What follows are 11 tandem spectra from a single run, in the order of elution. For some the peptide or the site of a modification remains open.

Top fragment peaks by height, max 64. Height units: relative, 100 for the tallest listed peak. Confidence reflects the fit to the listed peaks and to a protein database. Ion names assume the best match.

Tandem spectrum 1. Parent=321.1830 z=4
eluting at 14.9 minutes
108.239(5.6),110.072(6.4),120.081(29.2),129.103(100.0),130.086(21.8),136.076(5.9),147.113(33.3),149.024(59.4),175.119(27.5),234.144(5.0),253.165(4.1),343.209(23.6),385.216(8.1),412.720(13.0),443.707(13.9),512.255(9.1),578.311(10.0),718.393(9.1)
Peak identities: no ion series assigned
Peptide: none found
Neutral mass: 1280.703 Da

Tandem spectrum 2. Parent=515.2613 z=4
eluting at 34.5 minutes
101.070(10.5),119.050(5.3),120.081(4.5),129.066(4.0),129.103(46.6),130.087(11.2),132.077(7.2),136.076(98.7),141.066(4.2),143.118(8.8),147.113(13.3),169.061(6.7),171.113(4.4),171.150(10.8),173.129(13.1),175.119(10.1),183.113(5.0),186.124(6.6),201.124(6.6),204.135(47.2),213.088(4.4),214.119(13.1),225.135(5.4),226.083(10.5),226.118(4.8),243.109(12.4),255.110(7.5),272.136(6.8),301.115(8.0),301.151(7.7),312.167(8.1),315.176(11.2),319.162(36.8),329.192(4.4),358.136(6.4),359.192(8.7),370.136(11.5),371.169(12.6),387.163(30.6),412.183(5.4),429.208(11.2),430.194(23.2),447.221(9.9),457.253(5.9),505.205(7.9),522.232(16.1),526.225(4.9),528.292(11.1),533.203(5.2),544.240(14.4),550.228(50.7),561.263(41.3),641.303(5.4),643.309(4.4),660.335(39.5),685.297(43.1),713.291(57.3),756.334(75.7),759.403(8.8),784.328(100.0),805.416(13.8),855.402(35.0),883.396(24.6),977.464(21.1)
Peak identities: no ion series assigned
Peptide: no reliable match
Neutral mass: 2057.016 Da

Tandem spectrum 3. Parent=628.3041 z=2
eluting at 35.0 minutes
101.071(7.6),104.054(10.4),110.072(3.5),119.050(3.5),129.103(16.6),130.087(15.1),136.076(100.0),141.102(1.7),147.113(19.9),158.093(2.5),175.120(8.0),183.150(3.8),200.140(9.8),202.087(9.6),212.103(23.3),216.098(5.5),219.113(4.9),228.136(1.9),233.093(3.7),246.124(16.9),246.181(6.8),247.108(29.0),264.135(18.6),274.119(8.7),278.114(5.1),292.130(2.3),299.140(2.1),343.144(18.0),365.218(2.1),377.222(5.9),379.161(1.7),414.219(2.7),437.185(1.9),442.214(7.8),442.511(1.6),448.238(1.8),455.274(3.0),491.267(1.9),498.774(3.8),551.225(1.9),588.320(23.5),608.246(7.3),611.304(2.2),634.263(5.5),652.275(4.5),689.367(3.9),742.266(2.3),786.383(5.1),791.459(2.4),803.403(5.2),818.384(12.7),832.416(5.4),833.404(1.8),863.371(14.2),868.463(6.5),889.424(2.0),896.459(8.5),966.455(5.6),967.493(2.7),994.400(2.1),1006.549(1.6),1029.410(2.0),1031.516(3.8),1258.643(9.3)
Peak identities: no ion series assigned
Peptide: none found
Neutral mass: 1254.594 Da
Several fragments fit a peptide of similar m/z: QYYNTPNMVK, charge 2, m/z 629.30; its peaks: 147.113 [y1], 246.181 [y2], 292.130 [b2], 377.222 [y3], 491.267 [y4], 588.320 [y5], 689.367 [y6], 803.403 [y7]

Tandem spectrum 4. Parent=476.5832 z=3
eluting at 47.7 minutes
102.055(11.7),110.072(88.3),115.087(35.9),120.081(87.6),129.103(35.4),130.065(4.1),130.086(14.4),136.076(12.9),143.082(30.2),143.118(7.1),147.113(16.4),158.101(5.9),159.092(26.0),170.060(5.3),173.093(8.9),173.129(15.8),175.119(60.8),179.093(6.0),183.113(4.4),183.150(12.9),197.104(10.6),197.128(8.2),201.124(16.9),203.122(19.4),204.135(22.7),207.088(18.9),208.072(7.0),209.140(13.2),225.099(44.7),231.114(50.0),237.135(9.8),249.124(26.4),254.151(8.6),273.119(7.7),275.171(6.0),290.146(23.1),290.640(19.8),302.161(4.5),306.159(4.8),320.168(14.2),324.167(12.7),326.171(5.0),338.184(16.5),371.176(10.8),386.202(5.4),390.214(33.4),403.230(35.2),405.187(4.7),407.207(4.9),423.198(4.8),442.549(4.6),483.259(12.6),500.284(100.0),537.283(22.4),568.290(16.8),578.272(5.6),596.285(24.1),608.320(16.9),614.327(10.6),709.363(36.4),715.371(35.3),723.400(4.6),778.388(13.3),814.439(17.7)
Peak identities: 102.055 [a1], 110.072 [immonium H], 120.081 [immonium F], 173.129 [LS-CO internal], 175.119 [y1], 183.113 [LS-H2O internal], 197.104 [SH-CO internal], 201.124 [LS internal], 207.088 [SH-H2O internal], 209.140 [HV-CO internal], 225.099 [SH internal], 237.135 [HV internal], 249.124 [a2], 273.119 [y2-NH3], 290.146 [y2], 306.159 [SHV-H2O internal], 324.167 [SHV internal], 326.171 [PLD internal], 338.184 [LSH internal], 386.202 [y3-NH3], 403.230 [y3], 483.259 [y4-NH3], 500.284 [y4], 596.285 [b5-H2O], 614.327 [y5], 715.371 [y6], 814.439 [y7]
Peptide: EFLSHVTNPLDR
Assignment confidence: high
Molecular formula: C63H98N18O20
Precursor mass error: +5.1 ppm
Share of listed intensity explained: 56%
Cleavages seen: 7 of 11
Neutral mass: 1426.728 Da
Likely also present: AAVTAFWGK, charge 2, m/z 475.76; its peaks: 143.082 [b2], 147.113 [y1], 204.135 [y2], 390.214 [y3], 537.283 [y4], 608.320 [y5], 709.363 [y6]

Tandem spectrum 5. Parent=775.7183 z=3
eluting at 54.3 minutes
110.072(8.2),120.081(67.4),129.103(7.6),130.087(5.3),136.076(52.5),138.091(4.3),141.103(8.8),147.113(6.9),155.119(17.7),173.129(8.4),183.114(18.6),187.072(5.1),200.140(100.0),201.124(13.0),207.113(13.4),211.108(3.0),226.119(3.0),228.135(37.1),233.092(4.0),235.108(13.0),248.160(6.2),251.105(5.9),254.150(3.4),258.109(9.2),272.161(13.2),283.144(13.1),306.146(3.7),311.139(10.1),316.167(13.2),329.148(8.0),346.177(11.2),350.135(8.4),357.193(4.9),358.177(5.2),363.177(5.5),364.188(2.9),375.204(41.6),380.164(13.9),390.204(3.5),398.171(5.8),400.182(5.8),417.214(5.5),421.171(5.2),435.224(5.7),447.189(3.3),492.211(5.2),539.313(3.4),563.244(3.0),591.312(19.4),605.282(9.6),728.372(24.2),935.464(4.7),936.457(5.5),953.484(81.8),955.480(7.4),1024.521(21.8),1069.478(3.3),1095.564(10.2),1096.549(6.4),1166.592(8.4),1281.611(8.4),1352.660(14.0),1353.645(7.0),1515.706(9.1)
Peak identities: no ion series assigned
Peptide: none found
Neutral mass: 2324.133 Da
Several fragments fit a peptide of similar m/z: NLFYSLAYADAAAPQHGNATTK, charge 3, m/z 775.38; its peaks: 147.113 [y1], 228.135 [b2], 248.160 [y2], 375.204 [b3], 591.312 [y6], 728.372 [y7], 953.484 [y9], 1024.521 [y10], 1166.592 [y12], 1281.611 [y13], 1352.660 [y14]

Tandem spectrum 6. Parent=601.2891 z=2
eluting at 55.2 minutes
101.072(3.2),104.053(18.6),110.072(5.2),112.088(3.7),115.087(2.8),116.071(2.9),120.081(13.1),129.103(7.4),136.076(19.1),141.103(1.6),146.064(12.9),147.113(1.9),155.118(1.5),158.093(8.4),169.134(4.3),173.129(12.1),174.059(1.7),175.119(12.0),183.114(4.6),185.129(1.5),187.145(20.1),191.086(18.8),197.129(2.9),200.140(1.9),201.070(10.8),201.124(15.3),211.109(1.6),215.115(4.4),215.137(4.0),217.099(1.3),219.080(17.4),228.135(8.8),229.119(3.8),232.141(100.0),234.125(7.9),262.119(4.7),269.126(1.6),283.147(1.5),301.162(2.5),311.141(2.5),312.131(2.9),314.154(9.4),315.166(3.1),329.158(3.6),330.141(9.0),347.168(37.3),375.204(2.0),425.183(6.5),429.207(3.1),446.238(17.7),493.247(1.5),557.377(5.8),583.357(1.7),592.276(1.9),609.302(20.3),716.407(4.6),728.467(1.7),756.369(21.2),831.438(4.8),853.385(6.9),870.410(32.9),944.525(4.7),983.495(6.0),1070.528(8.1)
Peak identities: 104.053 [immonium M], 112.088 [immonium R-NH3], 120.081 [immonium F], 158.093 [y1-NH3], 175.119 [y1], 191.086 [a2], 201.070 [b2-H2O], 219.080 [b2], 314.154 [b3-H2O], 853.385 [y8-NH3], 870.410 [y8], 983.495 [y9], 1070.528 [y10]
Peptide: MSLAASGFFDR
Assignment confidence: medium
Neutral mass: 1200.564 Da

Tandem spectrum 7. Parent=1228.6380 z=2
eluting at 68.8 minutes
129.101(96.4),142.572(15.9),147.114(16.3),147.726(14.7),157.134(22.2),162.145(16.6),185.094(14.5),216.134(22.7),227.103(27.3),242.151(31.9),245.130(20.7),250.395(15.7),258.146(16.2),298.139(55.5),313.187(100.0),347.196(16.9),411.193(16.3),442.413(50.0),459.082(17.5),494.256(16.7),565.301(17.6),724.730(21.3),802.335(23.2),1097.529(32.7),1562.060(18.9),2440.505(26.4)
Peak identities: no ion series assigned
Peptide: unassigned
Neutral mass: 2455.261 Da

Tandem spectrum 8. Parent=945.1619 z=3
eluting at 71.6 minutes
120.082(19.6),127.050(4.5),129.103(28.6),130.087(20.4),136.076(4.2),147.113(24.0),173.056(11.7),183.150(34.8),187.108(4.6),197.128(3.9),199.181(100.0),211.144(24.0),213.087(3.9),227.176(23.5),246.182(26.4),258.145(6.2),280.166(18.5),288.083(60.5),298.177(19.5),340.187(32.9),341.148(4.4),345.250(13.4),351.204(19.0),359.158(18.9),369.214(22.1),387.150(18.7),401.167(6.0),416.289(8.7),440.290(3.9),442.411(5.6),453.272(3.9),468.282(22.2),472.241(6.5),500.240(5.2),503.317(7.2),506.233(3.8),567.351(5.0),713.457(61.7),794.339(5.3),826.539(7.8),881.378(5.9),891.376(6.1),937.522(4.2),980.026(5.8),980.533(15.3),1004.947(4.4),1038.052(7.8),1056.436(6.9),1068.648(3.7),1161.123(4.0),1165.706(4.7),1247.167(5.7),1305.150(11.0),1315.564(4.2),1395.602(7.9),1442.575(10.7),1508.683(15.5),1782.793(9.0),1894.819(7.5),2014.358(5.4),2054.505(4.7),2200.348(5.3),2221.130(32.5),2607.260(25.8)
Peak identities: no ion series assigned
Peptide: none found
Neutral mass: 2832.464 Da

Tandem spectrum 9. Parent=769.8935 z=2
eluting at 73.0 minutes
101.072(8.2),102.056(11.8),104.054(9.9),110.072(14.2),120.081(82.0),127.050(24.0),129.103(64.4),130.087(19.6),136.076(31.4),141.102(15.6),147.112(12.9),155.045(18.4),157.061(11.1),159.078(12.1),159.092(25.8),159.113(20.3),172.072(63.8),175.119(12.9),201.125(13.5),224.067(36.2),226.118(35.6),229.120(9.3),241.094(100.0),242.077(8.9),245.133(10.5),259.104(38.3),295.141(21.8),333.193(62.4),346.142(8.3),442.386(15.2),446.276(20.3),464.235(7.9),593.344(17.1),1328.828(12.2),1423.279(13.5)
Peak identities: 104.054 [immonium M], 120.081 [immonium F], 129.103 [y1-H2O], 130.087 [y1-NH3], 147.112 [y1], 155.045 [b2-NH3], 159.092 [immonium W], 172.072 [b2], 241.094 [b3-H2O], 242.077 [b3-NH3], 245.133 [ML internal], 259.104 [b3], 333.193 [y2], 446.276 [y3], 593.344 [y4]
Peptide: GNSVSDAAMLFIWK
Assignment confidence: fairly high
Molecular formula: C70H107N17O20S
Precursor mass error: +8.1 ppm
Share of listed intensity explained: 62%
Cleavages seen: 6 of 13
Neutral mass: 1537.772 Da

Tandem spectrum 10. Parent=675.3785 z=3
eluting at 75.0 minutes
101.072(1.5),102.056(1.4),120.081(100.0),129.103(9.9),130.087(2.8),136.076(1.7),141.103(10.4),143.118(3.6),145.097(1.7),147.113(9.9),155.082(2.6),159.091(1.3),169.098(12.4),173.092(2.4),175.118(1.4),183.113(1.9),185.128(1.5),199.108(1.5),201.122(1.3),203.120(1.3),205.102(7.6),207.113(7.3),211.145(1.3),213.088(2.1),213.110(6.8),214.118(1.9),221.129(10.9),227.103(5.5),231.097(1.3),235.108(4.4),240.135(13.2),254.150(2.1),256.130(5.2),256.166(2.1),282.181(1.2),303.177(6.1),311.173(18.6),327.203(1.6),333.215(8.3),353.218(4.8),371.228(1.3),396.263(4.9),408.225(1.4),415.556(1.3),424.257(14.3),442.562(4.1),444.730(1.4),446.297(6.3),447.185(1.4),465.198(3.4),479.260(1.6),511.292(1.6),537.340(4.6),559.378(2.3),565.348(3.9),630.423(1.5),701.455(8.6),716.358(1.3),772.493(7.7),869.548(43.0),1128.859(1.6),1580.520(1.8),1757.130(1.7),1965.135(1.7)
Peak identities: no ion series assigned
Peptide: none found
Neutral mass: 2023.114 Da
Several fragments fit a peptide of similar m/z: FSTEVGLTATFPAAALISVK, charge 3, m/z 675.04; its peaks: 147.113 [y1], 235.108 [b2], 333.215 [y3], 446.297 [y4], 465.198 [b4], 559.378 [y5], 630.423 [y6], 701.455 [y7], 772.493 [y8], 869.548 [y9]

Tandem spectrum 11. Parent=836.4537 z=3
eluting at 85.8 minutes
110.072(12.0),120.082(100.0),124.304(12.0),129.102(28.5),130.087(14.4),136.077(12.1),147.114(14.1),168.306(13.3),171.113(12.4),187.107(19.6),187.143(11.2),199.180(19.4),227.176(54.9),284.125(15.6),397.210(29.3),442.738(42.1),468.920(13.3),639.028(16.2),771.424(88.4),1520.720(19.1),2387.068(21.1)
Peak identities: no ion series assigned
Peptide: none found
Neutral mass: 2506.339 Da

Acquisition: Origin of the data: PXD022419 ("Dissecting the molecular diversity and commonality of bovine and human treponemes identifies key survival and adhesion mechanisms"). Sample details: material: cell pellet. The protease used was trypsin. Data acquired on Q Exactive.